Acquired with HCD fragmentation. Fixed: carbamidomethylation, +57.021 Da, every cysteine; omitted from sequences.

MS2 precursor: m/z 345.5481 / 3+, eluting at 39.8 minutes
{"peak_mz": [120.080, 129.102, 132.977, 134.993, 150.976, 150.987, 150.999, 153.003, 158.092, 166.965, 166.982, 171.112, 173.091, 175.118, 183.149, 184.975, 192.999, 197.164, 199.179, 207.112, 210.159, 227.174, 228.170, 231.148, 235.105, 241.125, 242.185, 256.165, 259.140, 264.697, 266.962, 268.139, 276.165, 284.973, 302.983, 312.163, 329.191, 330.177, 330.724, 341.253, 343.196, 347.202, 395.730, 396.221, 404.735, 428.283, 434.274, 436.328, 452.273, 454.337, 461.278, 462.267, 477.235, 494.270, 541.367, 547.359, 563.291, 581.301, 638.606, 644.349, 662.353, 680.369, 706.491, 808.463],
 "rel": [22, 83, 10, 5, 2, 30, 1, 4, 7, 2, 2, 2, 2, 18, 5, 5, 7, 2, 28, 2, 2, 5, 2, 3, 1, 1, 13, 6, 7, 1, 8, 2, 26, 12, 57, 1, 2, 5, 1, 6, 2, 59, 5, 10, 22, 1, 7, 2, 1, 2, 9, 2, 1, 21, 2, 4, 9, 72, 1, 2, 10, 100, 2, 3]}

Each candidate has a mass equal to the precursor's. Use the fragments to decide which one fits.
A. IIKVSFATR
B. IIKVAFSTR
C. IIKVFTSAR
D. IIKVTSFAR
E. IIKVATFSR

A fits best.

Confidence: very high, 99%
Ion assignments: 120.080 -> imm. F, 158.092 -> y1-NH3, 173.091 -> internal AT, 175.118 -> y1, 199.179 -> a2, 207.112 -> internal SF-CO, 227.174 -> b2, 228.170 -> internal KV, 235.105 -> internal SF, 242.185 -> internal IK, 259.140 -> y2-NH3, 276.165 -> y2, 329.191 -> y3-H2O, 330.177 -> y3-NH3, 341.253 -> internal IKV, 347.202 -> y3, 395.730 -> y7-H2O++, 396.221 -> y7-NH3++, 404.735 -> y7++, 428.283 -> internal IKVS, 436.328 -> b4-H2O, 452.273 -> y8-H2O++, 454.337 -> b4, 461.278 -> y8++, 462.267 -> internal KVSF, 494.270 -> y4, 541.367 -> b5, 563.291 -> y5-H2O, 581.301 -> y5, 662.353 -> y6-H2O, 680.369 -> y6, 808.463 -> y7